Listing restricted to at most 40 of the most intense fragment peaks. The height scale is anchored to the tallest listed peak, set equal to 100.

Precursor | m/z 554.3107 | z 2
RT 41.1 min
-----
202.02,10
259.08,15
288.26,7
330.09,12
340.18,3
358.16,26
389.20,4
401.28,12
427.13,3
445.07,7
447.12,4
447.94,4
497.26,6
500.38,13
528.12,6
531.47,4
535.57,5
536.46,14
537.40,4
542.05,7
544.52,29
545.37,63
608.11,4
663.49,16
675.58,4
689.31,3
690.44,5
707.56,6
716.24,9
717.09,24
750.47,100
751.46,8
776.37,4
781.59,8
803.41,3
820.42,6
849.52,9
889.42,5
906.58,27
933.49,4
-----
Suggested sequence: NSGVSYVIIR
Reliability: secure
Molecular formula: C49H82N14O15
Calculated monoisotopic mass: 1106.6084 Da
Error: -1.4 ppm
Backbone bonds with an ion: 9 of 9
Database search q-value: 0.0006
Species: Butyrivibrio fibrisolvens
Measured neutral mass: 1106.607 Da
Fragment annotation:
202.02,b2
259.08,b3
288.26,y2
330.09,a4
340.18,b4-18
358.16,b4
401.28,y3
427.13,b5-18
497.26,y9(2+)
500.38,y4
545.37,parent-18(2+)
663.49,y5
689.31,b7-18
690.44,b7-17
750.47,y6
751.46,y6 isotope
803.41,b8-17
820.42,b8
849.52,y7
889.42,y8-17
906.58,y8
933.49,b9

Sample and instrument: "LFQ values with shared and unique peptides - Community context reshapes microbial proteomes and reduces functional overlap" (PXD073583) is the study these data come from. Recorded for this sample: medium: YCFA medium. Protease: trypsin. Ions fragmented via CID. The fragment scans are low resolution (about ±0.5 m/z).